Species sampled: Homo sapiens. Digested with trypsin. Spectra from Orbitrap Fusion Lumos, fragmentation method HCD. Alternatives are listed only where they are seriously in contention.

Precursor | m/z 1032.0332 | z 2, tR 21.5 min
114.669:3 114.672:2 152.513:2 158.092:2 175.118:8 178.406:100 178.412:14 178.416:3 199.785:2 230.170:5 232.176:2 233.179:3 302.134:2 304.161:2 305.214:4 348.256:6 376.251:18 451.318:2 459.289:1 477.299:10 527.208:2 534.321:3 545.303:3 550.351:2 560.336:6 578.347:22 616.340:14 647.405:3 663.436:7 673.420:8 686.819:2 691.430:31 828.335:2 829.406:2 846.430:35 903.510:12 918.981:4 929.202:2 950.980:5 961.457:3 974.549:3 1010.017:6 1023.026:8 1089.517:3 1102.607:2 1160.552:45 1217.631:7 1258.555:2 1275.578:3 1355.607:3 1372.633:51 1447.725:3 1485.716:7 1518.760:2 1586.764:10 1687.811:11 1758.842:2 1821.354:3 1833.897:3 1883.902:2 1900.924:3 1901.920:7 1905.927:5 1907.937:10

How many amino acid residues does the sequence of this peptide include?
16 residues.

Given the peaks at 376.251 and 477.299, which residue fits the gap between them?
Observed difference: 101.048. Matching residue: threonine (T). Residue mass: 101.048.

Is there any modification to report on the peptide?
Yes. What should be reported: a TMTpro tag on the N-terminus.

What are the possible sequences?
(tmtpro)-ATTLPDAQDTEALQER 0.99

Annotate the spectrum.
- y1-NH3, 158.092
- y1, 175.118
- int TEA, 302.134
- y2, 304.161
- cleaved tag, 305.214
- a1, 348.256
- b1, 376.251
- b2-H2O, 459.289
- b2, 477.299
- int PDAQD, 527.208
- y4, 545.303
- a3, 550.351
- b3-H2O, 560.336
- b3, 578.347
- y5, 616.340
- a4, 663.436
- b4-H2O, 673.420
- y12++, 686.819
- b4, 691.430
- y7-NH3, 829.406
- y7, 846.430
- b6, 903.510
- y8, 961.457
- b7, 974.549
- p-H2O++, 1023.026
- y9, 1089.517
- b8, 1102.607
- y10, 1160.552
- b9, 1217.631
- y11-NH3, 1258.555
- y11, 1275.578
- y12-NH3, 1355.607
- y12, 1372.633
- b11, 1447.725
- y13, 1485.716
- b12, 1518.760
- y14, 1586.764
- y15, 1687.811

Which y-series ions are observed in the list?
y1, y2, y4, y5, y7, y8, y9, y10, y11, y12, y13, y14 and y15.

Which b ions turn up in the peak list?
b1, b2, b3, b4, b6, b7, b8, b9, b11 and b12.

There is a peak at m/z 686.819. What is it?
It is y12++ at m/z 686.819: the last 12 residues (PDAQDTEALQER), charge 2+.